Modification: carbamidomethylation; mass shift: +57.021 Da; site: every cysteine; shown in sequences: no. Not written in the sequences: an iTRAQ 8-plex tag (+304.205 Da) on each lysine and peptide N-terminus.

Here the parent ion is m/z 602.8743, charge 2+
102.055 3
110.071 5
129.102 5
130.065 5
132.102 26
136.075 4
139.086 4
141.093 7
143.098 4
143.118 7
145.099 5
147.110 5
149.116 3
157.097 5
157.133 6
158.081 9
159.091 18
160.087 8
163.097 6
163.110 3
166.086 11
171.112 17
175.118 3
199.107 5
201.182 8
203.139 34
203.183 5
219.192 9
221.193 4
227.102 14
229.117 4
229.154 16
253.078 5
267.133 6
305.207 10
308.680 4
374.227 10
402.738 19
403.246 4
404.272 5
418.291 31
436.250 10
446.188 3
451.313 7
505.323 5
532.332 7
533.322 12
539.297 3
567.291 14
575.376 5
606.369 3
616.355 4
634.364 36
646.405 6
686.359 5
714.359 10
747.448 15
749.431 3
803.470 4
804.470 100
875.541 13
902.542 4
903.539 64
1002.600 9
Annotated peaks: {"y1": 132.10, "y2": 203.14, "b1": 418.29, "b2": 505.32, "b3": 634.36, "b4": 747.45, "b5": 804.47, "b6": 903.54, "b7": 1002.60, "b3-H2O": 616.36, "a3": 606.37, "a6": 875.54, "internal GV-CO": 129.10, "internal IG-CO": 143.12, "internal GV": 157.10, "internal IG": 171.11, "Imm-E": 102.06, "tag ion": 305.21}
What it could be: {"ISEIGVVAL": "confident, 99%"}
PTMs: only the fixed ones; Formula: C48[13C]7H97N12[15N]O16; Theoretical neutral mass: 1203.7381 Da; Share of listed intensity explained: 55%; Cleavages seen: 8 of 8; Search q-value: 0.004; Protein match: Putative carboxypeptidase A1-like (C7M84_005109, A0A3R7QEK8); Species: Penaeus vannamei; Termini: one end was not made by the enzyme

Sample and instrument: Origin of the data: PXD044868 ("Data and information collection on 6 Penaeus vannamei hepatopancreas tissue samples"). Sample source (organism): Penaeus vannamei. Sample details: material: hepatopancreas; treatment: white spot syndrome virus infection; time: 12 h post infection. Protease used: trypsin. The experiment used Q Exactive HF as its mass spectrometer.